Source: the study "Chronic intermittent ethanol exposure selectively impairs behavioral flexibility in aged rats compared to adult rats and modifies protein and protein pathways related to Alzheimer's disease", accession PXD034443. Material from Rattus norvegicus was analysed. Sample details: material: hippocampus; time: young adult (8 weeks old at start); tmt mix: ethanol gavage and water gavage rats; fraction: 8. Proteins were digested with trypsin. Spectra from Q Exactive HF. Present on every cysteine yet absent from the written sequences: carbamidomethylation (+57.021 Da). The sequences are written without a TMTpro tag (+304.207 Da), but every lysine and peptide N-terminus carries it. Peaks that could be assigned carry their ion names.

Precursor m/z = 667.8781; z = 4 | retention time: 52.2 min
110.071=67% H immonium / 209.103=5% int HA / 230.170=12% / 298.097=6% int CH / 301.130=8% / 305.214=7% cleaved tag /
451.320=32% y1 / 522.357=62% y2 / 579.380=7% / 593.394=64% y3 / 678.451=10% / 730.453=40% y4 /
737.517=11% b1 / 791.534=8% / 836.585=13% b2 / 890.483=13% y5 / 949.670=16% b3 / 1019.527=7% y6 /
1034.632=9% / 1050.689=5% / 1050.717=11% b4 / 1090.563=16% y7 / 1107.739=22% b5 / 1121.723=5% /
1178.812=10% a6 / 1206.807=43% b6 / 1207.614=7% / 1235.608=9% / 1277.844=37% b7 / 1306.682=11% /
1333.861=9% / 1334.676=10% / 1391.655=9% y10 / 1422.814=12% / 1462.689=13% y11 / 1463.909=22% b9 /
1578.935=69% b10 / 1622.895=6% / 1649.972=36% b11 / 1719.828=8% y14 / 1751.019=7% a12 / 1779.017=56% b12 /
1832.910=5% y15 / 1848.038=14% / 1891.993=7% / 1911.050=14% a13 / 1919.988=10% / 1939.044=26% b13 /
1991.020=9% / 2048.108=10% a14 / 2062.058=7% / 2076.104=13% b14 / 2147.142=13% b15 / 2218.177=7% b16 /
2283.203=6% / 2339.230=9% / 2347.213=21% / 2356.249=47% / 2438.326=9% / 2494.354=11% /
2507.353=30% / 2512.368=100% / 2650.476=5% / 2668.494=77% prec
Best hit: KVLTGVAGEDAECHAAK
Confidence in the match: 0.99
PTMs: only the fixed ones | Chemical formula: C97[13C]21H197N25[15N]6O35S | Matched intensity: 68% | Bond coverage: 15 of 16 | Neutral mass: 2667.483 Da | Order not shown by the fragments: G8-E9